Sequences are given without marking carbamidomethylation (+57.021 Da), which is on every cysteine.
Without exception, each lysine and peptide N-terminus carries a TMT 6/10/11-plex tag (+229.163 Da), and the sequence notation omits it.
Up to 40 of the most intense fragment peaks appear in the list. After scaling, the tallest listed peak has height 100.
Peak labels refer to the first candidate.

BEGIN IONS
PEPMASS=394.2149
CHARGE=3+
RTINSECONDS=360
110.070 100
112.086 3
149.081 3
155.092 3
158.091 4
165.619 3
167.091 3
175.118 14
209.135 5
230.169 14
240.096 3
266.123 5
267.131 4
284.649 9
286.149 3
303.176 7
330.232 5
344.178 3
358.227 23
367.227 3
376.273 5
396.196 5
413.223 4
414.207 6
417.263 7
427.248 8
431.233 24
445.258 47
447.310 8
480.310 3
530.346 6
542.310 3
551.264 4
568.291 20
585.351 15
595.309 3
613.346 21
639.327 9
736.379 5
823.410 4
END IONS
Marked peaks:
y1 175.12
y2 303.18
y3 431.23
y4 568.29
y4^2 284.65
y5 639.33
y6 736.38
y7 823.41
b1 358.23
b2 445.26
b3 542.31
b4 613.35
y1-NH3 158.09
y2-NH3 286.15
y3-H2O 413.22
y3-NH3 414.21
y4-NH3 551.26
b2-H2O 427.25
a1 330.23
a2 417.26
a4 585.35
internal HQ 266.12
imm H 110.07
imm R-NH3 112.09
intact tag 230.17
Best match: QSPAHQQR
Certainty: confident, 99%
Other candidates: nothing close
PTMs: only the fixed ones | Formula: C46[13C]4H82N17[15N]O15 | Precursor mass error: -7.0 ppm | Matched intensity: 86% | Bonds covered: 7 of 7 | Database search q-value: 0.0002

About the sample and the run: Protease for the digest: trypsin. Fragment ions were generated by HCD.